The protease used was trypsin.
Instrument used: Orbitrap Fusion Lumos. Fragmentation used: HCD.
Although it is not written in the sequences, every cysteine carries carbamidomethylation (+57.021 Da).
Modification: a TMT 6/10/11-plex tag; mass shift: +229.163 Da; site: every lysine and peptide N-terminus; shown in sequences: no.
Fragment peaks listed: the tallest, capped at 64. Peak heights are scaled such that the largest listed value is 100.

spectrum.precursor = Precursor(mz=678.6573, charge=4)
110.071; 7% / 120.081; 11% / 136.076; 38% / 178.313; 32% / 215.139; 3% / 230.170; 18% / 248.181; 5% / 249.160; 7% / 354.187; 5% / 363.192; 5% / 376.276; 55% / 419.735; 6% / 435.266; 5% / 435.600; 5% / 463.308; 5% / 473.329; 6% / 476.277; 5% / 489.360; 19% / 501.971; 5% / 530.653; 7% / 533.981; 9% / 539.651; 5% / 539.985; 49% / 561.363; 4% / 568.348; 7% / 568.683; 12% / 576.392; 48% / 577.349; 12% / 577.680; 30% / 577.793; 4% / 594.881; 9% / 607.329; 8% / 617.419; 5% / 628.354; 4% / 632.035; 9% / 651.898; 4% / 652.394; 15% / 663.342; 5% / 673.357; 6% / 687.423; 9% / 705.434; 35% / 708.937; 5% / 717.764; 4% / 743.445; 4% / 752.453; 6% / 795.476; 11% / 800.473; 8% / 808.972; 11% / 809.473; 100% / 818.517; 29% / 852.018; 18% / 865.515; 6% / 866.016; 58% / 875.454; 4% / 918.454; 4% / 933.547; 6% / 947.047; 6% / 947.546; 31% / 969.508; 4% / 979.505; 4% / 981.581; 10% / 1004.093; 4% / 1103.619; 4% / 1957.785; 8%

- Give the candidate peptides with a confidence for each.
  KKEDDISNIYLESLK, 99%

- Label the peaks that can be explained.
  Y immonium (136.076), whole tag (230.170), y1 (376.276), b5³⁺ (435.266), b5³⁺ 13C (435.600), y2 (489.360), b7³⁺ (501.971), b8³⁺ (539.985), y3 (576.392), b9³⁺ (577.680), b4²⁺ (594.881), b10³⁺ (632.035), b5²⁺ (652.394), y4-H2O (687.423), y4 (705.434), b6²⁺ (708.937), b7-H2O²⁺ (743.445), b7²⁺ (752.453), b8-H2O²⁺ (800.473), b8²⁺ (809.473), y5 (818.517), b9²⁺ (866.016), y13-H2O²⁺ (875.454), b10²⁺ (947.546), y6 (981.581), b11²⁺ (1004.093), b13-NH3²⁺ (1103.619)

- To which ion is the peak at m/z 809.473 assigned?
  Peak at m/z 809.473, assigned b8²⁺: the first 8 residues (KKEDDISN), charge 2+.